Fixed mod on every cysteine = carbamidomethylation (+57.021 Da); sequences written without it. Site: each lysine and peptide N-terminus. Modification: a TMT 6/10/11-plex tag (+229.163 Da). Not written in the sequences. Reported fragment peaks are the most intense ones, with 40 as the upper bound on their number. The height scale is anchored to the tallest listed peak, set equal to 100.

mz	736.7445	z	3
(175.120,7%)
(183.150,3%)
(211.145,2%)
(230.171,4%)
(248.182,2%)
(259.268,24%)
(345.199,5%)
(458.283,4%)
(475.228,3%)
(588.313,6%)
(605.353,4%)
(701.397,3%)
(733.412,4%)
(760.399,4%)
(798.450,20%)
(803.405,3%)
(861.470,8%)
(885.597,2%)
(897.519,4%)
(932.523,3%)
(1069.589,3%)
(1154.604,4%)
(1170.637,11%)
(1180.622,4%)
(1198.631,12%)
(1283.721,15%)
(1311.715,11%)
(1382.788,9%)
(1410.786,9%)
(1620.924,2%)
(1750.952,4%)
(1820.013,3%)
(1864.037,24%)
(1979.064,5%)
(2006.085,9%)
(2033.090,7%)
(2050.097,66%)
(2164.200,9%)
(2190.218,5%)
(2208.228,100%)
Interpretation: none found
Measured neutral mass: 2207.212 Da

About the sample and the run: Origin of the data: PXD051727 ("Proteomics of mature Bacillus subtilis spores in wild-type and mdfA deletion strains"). The biological source of the sample is Bacillus subtilis PY79. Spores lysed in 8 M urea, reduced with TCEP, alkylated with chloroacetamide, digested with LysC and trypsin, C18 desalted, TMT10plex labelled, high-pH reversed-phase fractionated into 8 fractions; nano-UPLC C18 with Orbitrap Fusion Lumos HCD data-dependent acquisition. Sample conditions: strain: PY79; material: mature spores; extract: high pH reversed-phase peptide fraction; fraction: 7. Digest: trypsin.